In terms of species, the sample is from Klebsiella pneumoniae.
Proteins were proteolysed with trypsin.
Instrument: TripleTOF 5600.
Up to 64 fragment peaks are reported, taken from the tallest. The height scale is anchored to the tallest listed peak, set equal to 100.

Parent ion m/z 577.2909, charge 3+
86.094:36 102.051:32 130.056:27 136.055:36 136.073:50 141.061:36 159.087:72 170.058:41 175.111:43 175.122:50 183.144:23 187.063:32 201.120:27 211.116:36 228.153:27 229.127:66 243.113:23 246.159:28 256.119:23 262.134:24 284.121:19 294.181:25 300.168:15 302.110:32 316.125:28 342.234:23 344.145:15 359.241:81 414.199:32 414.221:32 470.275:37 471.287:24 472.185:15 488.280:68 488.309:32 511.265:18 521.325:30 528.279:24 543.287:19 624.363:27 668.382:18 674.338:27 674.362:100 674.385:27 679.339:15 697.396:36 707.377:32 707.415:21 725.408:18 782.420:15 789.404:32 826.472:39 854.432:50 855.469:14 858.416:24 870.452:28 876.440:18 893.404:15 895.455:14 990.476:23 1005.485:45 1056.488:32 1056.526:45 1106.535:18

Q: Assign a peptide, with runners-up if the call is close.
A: GEARPLTESDWEIAR
P(correct): 0.99

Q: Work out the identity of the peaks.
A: 674.362 is y5, 359.241 is y3, 488.280 is y4, 229.127 is y2-NH3, 175.122 is y1, 854.432 is b8, 470.275 is y4-H2O, 86.094 is L/I immonium, 1056.488 is b10, 707.377 is b7-H2O, 789.404 is y6, 246.159 is y2, 858.416 is y7-H2O, 511.265 is b5, 725.408 is b7

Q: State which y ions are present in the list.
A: y1, y2, y3, y4, y5 and y6.

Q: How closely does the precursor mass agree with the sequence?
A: Using the theoretical m/z of 577.2883, one obtains an error of +4.5 ppm.

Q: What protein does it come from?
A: Glutathione synthetase (gshB_2, A0A377XFN6), residues 176 to 190 (shared; other genes: 1).

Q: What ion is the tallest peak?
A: m/z 674.362 is due to y5, that is, the last 5 residues (WEIAR), charge 1+.